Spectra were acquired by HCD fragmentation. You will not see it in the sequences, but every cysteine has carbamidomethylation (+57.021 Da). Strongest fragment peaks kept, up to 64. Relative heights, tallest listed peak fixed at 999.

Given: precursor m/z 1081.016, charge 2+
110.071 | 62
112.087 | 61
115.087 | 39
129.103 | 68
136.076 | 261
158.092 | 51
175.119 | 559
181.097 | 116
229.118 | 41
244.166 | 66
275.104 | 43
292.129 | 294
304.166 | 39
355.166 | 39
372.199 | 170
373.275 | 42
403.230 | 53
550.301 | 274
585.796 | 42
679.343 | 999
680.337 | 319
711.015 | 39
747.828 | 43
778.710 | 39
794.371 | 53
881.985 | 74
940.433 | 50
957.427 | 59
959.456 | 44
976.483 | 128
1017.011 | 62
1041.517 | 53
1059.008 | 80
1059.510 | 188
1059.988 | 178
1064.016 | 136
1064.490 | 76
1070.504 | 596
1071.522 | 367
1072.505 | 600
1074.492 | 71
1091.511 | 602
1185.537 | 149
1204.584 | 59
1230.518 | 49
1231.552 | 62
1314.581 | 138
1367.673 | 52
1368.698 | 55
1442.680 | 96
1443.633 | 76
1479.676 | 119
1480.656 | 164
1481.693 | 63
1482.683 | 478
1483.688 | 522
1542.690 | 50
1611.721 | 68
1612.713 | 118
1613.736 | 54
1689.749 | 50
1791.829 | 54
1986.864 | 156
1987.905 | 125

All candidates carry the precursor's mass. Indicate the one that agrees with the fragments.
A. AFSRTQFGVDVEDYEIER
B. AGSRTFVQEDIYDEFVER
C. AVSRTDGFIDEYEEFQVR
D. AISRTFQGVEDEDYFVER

(B)
b and y ions matched to peaks: 2 for A, 17 for B, 3 for C and 7 for D.

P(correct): 0.99
Ion assignments: 175.12 y1, 304.17 y2, 403.23 y3, 550.30 y4, 679.34 y5, 794.37 y6, 957.43 y7, 1070.50 y8, 1185.54 y9, 1314.58 y10, 372.20 b4, 976.48 b9, 1091.51 b10, 1204.58 b11, 1367.67 b12, 1482.68 b13, 1611.72 b14, 158.09 y1-NH3, 355.17 b4-NH3, 959.46 b9-NH3, 1074.49 b10-NH3, 1072.51 precursor-NH3^2, 229.12 int(DI), 112.09 imm. R-NH3, 136.08 imm. Y, 1483.69 b13 M+1, 1612.71 b14 M+1